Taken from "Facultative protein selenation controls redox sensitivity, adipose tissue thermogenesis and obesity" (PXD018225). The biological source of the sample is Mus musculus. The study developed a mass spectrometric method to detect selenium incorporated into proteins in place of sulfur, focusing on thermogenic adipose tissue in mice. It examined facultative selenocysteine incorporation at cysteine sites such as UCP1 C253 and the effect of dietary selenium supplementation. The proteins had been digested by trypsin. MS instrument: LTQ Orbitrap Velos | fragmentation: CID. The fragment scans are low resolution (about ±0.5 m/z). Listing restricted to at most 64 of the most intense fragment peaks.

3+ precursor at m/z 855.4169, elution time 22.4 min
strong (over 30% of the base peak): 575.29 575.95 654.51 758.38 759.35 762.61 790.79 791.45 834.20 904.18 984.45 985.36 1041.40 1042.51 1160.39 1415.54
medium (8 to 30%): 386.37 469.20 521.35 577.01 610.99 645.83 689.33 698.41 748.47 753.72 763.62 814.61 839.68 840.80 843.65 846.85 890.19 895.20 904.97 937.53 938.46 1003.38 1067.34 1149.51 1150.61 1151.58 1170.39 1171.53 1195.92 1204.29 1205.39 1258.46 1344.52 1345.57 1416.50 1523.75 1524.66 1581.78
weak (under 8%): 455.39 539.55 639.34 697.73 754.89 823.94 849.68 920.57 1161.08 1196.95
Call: (tmt)-RPYSGFPDASSEGPEPTQGEAR
Match confidence: confident
Mods: a TMT 6/10/11-plex tag on the N-terminus; Chemical formula: C107[13C]4H167N30[15N]O39; Calculated mass: 2563.2142 Da; Error: +5.7 ppm; Share of listed intensity explained: 66%; Cleavages seen: 14 of 21; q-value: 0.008; Taxon: Mus musculus; Observed mass: 2563.229 Da; Peptide ends: one end was not made by the enzyme
Ions assigned:
904.18 → b15(2+)
575.29 → b8(2+)
758.38 → y7
762.61 → b12(2+)
1160.39 → b20(2+)
790.79 → b13(2+)
1041.40 → y10 or y20(2+)
984.45 → y9
759.35 → y7 M+1
985.36 → y9 M+1
1415.54 → y14
654.51 → b10(2+)
1416.50 → y14 M+1
610.99 → b9(2+)
937.53 → b6
521.35 → y10(2+)
1170.39 → y11
814.61 → y16(2+)
1067.34 → b18(2+)
689.33 → b11-NH3(2+) or b11-H2O(2+)
1149.51 → b8
1344.52 → y13
469.20 → b6(2+)
938.46 → b6 M+1
386.37 → b1
1171.53 → y11 M+1
895.20 → b15-H2O(2+)
1523.75 → b12
1345.57 → y13 M+1
1003.38 → b17(2+)
1195.92 → b21(2+)
839.68 → b14(2+)
455.39 → a2
849.68 → precursor-H2O(3+)
697.73 → b11(2+)
920.57 → b6-NH3